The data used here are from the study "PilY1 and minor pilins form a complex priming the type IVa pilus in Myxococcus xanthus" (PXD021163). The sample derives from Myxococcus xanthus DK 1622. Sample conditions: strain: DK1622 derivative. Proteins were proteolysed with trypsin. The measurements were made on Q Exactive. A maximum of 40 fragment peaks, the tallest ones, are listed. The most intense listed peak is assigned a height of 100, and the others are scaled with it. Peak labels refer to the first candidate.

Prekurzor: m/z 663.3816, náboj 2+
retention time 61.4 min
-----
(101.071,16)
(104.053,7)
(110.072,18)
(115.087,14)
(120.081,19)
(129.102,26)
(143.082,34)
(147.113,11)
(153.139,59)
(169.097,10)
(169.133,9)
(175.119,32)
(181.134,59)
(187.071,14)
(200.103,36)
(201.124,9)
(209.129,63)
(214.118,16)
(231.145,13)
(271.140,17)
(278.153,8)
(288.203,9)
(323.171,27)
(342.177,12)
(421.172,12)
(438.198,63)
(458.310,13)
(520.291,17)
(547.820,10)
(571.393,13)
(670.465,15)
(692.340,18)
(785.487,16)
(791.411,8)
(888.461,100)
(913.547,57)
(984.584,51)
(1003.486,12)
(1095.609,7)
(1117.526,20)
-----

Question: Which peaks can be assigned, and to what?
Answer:
  175.119 y1
  288.203 y2
  458.310 y4
  571.393 y5
  670.465 y6
  785.487 y7
  913.547 y9
  984.584 y10
  143.082 b2
  214.118 b3
  342.177 b4
  1095.609 y11-NH3
  547.820 y11-H2O 2+
  115.087 a2
  200.103 int. AGA
  271.140 int. AAQ
  101.071 imm. Q

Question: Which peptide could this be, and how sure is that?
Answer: AAAQAGADVIAVIR
Match probability: 0.99
Other possibilities: none

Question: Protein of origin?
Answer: D-lysine 5,6-aminomutase, alpha subunit (kamD, Q1D462), residues 171 to 184.

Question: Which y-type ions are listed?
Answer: y1, y2, y4, y5, y6, y7, y9 and y10.

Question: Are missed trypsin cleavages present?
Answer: No, none.

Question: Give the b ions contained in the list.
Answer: b2, b3 and b4.